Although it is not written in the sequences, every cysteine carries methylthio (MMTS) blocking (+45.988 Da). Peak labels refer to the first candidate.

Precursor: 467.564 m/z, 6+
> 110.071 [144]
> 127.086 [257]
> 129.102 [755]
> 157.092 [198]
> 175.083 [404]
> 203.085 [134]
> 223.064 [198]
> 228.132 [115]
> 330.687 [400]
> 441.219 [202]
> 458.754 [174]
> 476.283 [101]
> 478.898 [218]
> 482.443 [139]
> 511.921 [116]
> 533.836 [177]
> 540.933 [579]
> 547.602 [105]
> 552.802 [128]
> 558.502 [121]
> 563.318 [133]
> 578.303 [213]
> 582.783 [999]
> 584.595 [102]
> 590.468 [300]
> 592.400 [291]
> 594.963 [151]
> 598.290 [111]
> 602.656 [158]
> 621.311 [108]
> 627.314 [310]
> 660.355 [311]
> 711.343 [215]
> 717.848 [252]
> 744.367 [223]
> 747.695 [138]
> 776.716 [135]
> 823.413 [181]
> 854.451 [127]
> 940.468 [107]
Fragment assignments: y(4) at 476.283, y(5) +S at 563.318, y(6)++ +P at 330.687, y(8) +GH at 854.451, y(10)++ +HI at 552.802, y(16)++ at 823.413, y(17)+++ +H at 594.963, y(18)++ +P at 940.468, y(18)+++ at 627.314, y(20)+++ +DH at 711.343, y(21)+++ +V at 744.367, y(22)+++ +P at 776.716, b(3) +GVA at 228.132, a(2) at 129.102, H immonium at 110.071
Proposed sequence: GVAMNPVDHPHGGGNQQHIGHPSTLSR (prob. 0.90)
Modifications: none
Elemental formula: C117H182N42O37S
Share of listed intensity explained: 35%
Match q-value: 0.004
Precursor neutral mass: 2799.340 Da

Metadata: Biological source: Paramecium triaurelia. The peptides result from digestion with trypsin. Instrument: LTQ Orbitrap Elite.